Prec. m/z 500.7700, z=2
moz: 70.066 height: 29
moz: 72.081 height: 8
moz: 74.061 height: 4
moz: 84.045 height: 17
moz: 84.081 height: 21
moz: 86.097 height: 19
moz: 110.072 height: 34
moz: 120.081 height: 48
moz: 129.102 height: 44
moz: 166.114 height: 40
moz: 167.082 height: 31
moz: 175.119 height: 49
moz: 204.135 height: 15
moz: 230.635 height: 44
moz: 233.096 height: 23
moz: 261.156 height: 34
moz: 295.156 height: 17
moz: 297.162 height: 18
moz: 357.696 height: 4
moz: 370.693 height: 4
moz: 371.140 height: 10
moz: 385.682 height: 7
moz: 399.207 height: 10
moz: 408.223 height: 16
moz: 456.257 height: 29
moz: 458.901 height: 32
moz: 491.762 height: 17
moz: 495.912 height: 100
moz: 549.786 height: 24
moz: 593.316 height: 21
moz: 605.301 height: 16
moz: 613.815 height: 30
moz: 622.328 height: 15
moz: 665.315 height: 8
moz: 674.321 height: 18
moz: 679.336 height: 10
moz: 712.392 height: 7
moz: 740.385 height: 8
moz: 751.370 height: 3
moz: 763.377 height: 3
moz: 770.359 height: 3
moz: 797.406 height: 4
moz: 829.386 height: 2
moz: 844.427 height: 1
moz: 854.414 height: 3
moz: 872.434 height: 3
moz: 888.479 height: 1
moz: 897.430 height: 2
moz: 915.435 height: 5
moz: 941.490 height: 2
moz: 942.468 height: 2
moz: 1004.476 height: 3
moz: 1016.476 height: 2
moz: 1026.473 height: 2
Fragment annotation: Imm-F at 120.081; y1-H2O at 129.102; y3 at 261.156; Imm-H at 110.072; b4 at 456.257; Imm-K-NH3 at 84.081; b5 at 593.316; Imm-L/I at 86.097; b5^2 at 297.162; precursor-H2O^2 at 491.762; y4 at 408.223; y2 at 204.135; b7^2 at 399.207; b6 at 740.385; a6 at 712.392; b7 at 797.406; b6^2 at 370.693; y8 at 844.427
Likeliest peptide: RLADHFGGK (confident, 99%)
Calculated mass: 999.5250 Da
Mass error: +0.4 ppm
Intensity explained: 38%
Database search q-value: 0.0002
Observed mass: 999.525 Da

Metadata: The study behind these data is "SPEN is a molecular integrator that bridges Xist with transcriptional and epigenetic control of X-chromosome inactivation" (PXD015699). The sample comes from Mus musculus. Sample details: material: nuclear extract; extract: GFP-trap immunoprecipitate. Proteolysis was carried out with trypsin. The spectra come from Q Exactive HF-X, and fragmentation was by HCD.